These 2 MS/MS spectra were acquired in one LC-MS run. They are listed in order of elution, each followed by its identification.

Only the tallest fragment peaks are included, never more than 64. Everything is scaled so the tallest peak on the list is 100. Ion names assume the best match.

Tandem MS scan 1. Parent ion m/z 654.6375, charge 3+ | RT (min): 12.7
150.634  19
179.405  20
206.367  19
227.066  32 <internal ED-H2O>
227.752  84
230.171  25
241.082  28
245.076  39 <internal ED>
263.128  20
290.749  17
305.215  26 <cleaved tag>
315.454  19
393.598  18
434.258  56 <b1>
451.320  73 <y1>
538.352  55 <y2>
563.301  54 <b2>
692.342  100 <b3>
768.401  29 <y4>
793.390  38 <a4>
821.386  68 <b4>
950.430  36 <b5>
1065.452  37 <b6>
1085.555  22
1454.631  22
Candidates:
#1 [TMTpro]-EEEEEDEDDSK[TMTpro] | 99%
PTMs: a TMTpro tag on the N-terminus and a TMTpro tag on K11
Intensity explained: 67%
Taxon: Homo sapiens
Precursor neutral mass: 1960.891 Da

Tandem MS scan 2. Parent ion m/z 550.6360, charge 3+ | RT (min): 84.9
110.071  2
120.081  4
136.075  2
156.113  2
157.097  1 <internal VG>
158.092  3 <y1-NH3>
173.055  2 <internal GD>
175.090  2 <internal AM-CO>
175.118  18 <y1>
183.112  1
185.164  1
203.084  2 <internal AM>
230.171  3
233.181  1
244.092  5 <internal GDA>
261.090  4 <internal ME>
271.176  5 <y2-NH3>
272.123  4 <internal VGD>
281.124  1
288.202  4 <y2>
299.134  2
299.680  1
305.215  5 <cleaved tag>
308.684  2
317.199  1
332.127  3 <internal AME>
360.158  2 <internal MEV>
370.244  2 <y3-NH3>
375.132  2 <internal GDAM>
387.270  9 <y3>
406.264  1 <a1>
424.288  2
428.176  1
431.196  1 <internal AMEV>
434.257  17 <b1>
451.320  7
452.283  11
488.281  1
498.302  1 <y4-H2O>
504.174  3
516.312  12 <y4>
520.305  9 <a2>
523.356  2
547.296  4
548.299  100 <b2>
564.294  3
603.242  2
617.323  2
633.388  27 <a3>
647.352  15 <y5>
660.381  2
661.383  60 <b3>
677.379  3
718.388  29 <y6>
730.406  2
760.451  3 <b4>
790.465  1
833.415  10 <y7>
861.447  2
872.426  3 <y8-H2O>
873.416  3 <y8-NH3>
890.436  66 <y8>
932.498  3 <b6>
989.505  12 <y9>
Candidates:
#1 [TMTpro]-ENIVGDAMEVLR | 90%
PTMs: a TMTpro tag on the N-terminus
Intensity explained: 86%
Taxon: Homo sapiens
Precursor neutral mass: 1648.886 Da

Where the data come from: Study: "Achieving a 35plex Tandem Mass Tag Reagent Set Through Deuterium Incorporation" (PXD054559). The sample comes from Homo sapiens. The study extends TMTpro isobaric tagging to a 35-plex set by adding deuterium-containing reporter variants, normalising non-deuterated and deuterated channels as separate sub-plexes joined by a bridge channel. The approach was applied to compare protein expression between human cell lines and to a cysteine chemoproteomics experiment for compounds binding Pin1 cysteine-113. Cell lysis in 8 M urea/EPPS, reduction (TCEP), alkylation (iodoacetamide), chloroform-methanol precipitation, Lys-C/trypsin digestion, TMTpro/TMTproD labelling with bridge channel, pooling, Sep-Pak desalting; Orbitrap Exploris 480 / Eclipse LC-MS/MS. Experimental condition: material: cells. Protease: trypsin. Spectra were acquired by HCD fragmentation.